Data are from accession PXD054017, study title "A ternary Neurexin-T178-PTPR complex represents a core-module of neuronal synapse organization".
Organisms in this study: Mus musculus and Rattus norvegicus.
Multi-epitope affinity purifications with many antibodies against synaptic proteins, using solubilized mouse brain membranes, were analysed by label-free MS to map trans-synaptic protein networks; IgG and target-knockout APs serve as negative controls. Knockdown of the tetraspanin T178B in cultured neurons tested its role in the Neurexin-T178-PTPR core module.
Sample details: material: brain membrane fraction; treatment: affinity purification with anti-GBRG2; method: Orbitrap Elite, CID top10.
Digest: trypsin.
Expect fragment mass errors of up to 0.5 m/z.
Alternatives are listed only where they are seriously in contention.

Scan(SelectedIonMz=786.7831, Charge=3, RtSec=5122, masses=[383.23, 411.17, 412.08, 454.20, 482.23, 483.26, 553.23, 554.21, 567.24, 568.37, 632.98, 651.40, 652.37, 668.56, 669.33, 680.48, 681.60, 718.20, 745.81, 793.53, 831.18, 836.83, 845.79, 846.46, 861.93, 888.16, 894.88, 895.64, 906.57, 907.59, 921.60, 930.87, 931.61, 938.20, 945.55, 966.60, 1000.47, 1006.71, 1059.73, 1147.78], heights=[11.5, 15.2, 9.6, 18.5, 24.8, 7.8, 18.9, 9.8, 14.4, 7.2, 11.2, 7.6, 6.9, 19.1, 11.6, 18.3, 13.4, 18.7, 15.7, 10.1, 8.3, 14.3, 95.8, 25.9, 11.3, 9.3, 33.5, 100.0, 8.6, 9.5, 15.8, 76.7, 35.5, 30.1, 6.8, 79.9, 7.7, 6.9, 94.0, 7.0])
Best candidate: QLWAAVEAQDVAAVLLLLAHAR (0.99)
Mass error: +2.3 ppm | Explained intensity: 47% | Bond coverage: 11 of 21 | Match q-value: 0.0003 | Residues the ladder does not order: Q1-A4, E7-A8, Q9-V11, A12-V14, H20-R22
Peak identities:
383.23 → y(3)
454.20 → y(4)
567.24 → y(5)
680.48 → y(6)
793.53 → y(7)
906.57 → y(8)
1147.78 → y(11)
745.81 → y(14)++
845.79 → y(16)++
894.88 → y(17)++
930.87 → y(18)++
921.60 → y(18)-H2O++
411.17 → b(3)-NH3
482.23 → b(4)-NH3
553.23 → b(5)-NH3
651.40 → b(6)-H2O
632.98 → b(12)-H2O++
668.56 → b(13)-H2O++
831.18 → b(16)-H2O++
483.26 → b(4)-NH3 isotope
568.37 → y(5) isotope